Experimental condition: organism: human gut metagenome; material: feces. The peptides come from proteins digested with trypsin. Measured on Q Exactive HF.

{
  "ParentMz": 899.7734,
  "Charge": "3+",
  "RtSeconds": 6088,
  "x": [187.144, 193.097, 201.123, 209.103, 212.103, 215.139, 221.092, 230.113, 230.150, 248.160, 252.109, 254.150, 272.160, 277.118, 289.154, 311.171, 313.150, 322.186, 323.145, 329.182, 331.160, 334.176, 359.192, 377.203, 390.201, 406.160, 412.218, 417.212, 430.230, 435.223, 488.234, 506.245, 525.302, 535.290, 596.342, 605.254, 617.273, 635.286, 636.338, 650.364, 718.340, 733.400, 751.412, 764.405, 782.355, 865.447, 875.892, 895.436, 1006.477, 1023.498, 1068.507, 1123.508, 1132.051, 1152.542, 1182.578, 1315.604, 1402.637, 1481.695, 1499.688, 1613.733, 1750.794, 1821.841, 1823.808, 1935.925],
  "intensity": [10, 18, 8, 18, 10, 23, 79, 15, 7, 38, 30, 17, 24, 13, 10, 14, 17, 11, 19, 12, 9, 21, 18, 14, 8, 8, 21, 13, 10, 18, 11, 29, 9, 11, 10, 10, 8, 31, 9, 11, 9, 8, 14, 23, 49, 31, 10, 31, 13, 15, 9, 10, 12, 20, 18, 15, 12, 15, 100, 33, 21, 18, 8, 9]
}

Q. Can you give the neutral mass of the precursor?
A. Using (m/z − 1.00728) × 3, the mass is 2696.298 Da.

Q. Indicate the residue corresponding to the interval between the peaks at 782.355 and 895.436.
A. The residue matching the gap of 113.081 is leucine or isoleucine (L/I), residue mass 113.084.

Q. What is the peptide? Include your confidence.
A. YGITGATVIAHNPSYEQLFEEETK (high)

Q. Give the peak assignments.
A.
y(12): 1499.688
b(2): 221.092
y(6): 782.355
y(2): 248.160
y(13): 1613.733
y(7): 895.436
y(5): 635.286
HN internal: 252.109
y(4): 506.245
GIT internal: 272.160
IT internal: 215.139
y(14): 1750.794
b(3): 334.176
y(9): 1152.542
AHN internal: 323.145
a(2): 193.097
AH internal: 209.103
y(21)^2: 1182.578
b(4): 435.223
y(15): 1821.841
y(3)-H2O: 359.192
GIT-H2O internal: 254.150
y(8): 1023.498
TGA internal: 230.113
y(10): 1315.604
y(3): 377.203
b(4)-H2O: 417.212
FE internal: 277.118
y(8)-NH3: 1006.477
GITG internal: 329.182
y(11): 1402.637
y(20)^2: 1132.051
IAH internal: 322.186
y(4)-H2O: 488.234
NP internal: 212.103
y(14)^2: 875.892
PSYEQ internal: 605.254
IT-CO internal: 187.144
PSYEQL internal: 718.340
TGAT internal: 331.160
TV internal: 201.123
FEE internal: 406.160
LFE internal: 390.201
y(5)-H2O: 617.273
y(2)-H2O: 230.150

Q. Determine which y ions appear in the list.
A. y2, y3, y4, y5, y6, y7, y8, y9, y10, y11, y12, y13, y14, y15, y20 and y21.

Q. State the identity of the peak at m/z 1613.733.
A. The peak at m/z 1613.733 is assigned to y(13), which represents the last 13 residues (NPSYEQLFEEETK), charge 1+.